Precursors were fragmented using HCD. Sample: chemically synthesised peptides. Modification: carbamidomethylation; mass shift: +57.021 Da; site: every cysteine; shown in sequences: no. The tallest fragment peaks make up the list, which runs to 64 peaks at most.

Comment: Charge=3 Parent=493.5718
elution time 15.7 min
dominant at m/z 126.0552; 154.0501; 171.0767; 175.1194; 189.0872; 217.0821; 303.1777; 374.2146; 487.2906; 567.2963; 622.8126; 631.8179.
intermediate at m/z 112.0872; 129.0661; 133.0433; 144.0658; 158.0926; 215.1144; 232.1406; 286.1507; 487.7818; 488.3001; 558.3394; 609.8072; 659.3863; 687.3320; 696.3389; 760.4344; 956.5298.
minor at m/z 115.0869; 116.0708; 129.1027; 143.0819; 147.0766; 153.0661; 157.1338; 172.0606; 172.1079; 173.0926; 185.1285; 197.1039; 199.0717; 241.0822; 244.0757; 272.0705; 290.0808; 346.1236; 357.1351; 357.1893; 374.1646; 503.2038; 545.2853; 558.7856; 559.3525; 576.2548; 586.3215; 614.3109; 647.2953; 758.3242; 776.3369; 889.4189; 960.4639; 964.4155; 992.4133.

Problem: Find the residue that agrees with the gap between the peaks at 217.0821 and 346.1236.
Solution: Difference 129.0415, in line with glutamate (E) (residue mass 129.0426).

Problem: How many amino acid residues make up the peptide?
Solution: 14 amino acid residues.

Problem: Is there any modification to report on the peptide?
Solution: No modifications to list.

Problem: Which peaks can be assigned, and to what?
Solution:
y1	175.1194
y2	232.1406
y3	303.1777
y4	374.2146
y6	558.3394
y7	659.3863
y8	760.4344
y11(2+)	567.2963
y12(2+)	631.8179
y13(2+)	696.3389
b2	217.0821
b3	346.1236
b9	992.4133
y1-NH3	158.0926
y2-NH3	215.1144
y3-NH3	286.1507
y4-NH3	357.1893
y10-NH3	956.5298
y11-NH3(2+)	558.7856
y12-H2O(2+)	622.8126
y13-H2O(2+)	687.3320
b2-H2O	199.0717
a2	189.0872
a9	964.4155
AA-CO internal	115.0869
AG internal	129.0661
AA internal	143.0819
AL-CO internal	157.1338
TA internal	173.0926
AL internal	185.1285
EC-H2O internal	272.0705
EC internal	290.0808
ECGR internal	503.2038
R-NH3 immonium	112.0872
C(cam) immonium	133.0433

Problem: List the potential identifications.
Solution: {"SEECGRTTALAAGR": "99%"}

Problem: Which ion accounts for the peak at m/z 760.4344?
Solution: It is y8 at m/z 760.4344: the last 8 residues (TTALAAGR), charge 1+.